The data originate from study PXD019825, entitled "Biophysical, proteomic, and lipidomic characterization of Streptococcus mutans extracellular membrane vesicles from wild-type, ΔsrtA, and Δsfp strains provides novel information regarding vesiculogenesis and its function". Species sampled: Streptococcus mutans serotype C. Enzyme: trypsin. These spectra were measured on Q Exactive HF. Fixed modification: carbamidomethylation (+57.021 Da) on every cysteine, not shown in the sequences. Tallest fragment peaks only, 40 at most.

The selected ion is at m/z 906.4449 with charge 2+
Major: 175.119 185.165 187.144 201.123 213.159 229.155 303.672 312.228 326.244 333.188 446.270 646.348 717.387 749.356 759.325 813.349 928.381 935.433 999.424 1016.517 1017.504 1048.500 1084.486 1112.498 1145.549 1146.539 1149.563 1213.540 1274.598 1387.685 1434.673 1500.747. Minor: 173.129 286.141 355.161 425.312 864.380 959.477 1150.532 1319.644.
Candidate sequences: {"ISIDGLTLADQEM[+15.9949]AYR": 0.90}
Calculated monoisotopic mass: 1810.8771 Da
Protein: ABC transporter ATP-binding protein (IGS65_005805, A0AAX1K0Q1)
Position in protein: 58-73
Stretches of unproven order: I1-S2, I3-L6, Q11-Y15
Fragment annotation: a2 at 173.129; y1 at 175.119; b2 at 201.123; y6-CH4SO at 749.356; y6 at 813.349; y7-CH4SO at 864.380; y7 at 928.381; y8 at 999.424; y9-CH4SO at 1048.500; y9 at 1112.498; y10 at 1213.540